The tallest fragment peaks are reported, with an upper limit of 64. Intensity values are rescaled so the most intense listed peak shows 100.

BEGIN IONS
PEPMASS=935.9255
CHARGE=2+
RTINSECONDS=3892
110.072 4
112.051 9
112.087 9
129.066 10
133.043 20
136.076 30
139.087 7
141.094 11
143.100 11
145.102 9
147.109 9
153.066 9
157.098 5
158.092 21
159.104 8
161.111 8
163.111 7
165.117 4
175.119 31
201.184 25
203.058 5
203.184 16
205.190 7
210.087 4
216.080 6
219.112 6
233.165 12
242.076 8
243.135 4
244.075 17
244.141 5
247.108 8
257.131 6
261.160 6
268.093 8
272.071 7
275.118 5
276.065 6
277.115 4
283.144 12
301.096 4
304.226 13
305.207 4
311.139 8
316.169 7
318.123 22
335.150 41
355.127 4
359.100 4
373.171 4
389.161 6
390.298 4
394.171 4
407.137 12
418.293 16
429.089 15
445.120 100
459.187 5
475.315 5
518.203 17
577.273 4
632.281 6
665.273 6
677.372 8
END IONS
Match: [iTRAQ8plex]-LGSDC[Carbamidomethyl]M[Oxidation]YFLEC[Carbamidomethyl]R, probability 0.99
Mods: an iTRAQ 8-plex tag on the N-terminus, carbamidomethylation on C5, oxidation on M6 and carbamidomethylation on C11 | Theoretical neutral mass: 1869.8366 Da | Precursor error: -0.1 ppm | Intensity explained: 30% | Bonds covered: 6 of 11 | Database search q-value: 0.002 | Observed mass: 1869.836 Da | Order not shown by the fragments: S3-D4, C5-F8, L9-E10
Fragment matches: 335.150 y2, 175.119 y1, 136.076 Imm-Y, 318.123 y2-17, 158.092 y1-17, 133.043 Imm-C(cam), 418.293 b1, 112.087 Imm-R-17, 677.372 b4, 475.315 b2, 390.298 a1, 577.273 y4, 305.207 tag ion

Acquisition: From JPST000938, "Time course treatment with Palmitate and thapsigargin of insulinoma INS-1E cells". The sample under study is from Rattus rattus. Sample conditions: material: INS-1E insulinoma cells; strain: INS-1E. Proteolytic enzyme: trypsin. These are HCD spectra acquired on LTQ Orbitrap Velos.